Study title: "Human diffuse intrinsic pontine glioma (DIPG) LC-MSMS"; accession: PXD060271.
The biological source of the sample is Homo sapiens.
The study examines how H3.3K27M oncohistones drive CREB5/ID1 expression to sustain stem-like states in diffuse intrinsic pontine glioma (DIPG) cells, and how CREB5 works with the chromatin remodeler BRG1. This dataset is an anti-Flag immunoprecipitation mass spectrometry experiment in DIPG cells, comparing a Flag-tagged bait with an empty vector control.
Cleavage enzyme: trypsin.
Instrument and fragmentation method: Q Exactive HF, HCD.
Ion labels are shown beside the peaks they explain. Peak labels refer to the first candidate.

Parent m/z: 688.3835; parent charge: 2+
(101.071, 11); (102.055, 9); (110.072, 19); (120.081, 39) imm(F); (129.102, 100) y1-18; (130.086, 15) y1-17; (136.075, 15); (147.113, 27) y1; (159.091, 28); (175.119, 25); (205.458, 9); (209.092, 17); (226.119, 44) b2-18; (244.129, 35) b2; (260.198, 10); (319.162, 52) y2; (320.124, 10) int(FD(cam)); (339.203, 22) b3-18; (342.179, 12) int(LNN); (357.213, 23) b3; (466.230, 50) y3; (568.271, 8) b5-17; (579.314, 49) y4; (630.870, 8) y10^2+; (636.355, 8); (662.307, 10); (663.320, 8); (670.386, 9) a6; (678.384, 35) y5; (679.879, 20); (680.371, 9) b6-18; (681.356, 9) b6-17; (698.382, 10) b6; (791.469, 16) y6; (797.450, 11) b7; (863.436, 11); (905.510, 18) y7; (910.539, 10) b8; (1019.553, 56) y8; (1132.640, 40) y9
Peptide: DKLNNLVLFD(cam)K - 0.90
Modifications: carbamidomethylation on D10
Chemical formula: C62H102N16O19
Monoisotopic mass: 1374.7507 Da
Precursor mass error: +1.3 ppm
Bonds covered: 10 of 10
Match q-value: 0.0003
Protein match: Small ribosomal subunit protein eS25 (RPS25, P62851)
Taxon: Homo sapiens
Neutral mass: 1374.752 Da
Order not shown by the fragments: none